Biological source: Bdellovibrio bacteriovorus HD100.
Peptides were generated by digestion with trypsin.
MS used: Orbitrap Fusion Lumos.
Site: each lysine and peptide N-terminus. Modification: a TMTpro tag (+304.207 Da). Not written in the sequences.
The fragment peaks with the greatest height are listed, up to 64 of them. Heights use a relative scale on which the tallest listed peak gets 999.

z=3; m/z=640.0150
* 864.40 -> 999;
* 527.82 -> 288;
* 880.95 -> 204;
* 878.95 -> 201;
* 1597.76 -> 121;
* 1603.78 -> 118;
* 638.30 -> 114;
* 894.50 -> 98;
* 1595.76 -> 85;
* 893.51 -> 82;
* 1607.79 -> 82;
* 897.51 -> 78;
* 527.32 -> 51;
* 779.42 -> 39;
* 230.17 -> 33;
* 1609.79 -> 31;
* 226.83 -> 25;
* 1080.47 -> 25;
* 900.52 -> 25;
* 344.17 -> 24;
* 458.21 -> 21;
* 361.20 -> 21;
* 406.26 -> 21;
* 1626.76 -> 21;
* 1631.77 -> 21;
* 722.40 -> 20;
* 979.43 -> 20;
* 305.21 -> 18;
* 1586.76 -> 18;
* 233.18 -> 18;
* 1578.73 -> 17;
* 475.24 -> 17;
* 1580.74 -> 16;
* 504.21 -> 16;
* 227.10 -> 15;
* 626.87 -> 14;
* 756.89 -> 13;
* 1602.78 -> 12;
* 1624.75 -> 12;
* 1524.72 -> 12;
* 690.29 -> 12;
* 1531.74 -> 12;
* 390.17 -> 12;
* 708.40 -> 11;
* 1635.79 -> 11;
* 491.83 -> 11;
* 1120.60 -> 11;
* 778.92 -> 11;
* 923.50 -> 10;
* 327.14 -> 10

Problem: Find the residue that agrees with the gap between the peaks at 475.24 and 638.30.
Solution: Gap: 163.06 | Match: tyrosine (Y) | Residue mass: 163.06

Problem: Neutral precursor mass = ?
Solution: M = (m/z − 1.00728) × 3 = 1917.023 Da.

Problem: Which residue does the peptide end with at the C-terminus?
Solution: The residue is arginine (R).

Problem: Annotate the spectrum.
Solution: [(361.20, "y(2) +WR"), (475.24, "y(3) +N"), (638.30, "y(4) +Y"), (864.40, "y(6) +PE"), (979.43, "y(7) +D"), (327.14, "y(7)+++"), (1080.47, "y(8) +T"), (756.89, "y(9)++ +K"), (406.26, "b(1) +T"), (527.82, "b(4)++ +KTD"), (722.40, "b(7)++ +PEY"), (779.42, "b(8)++ +N"), (344.17, "y(2)-NH3"), (458.21, "y(3)-NH3"), (227.10, "internal PE"), (390.17, "internal PEY"), (504.21, "internal PEYN"), (690.29, "internal PEYNW"), (305.21, "whole tag")]

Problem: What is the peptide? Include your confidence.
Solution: TKTDPEYNWR - very strong, 99%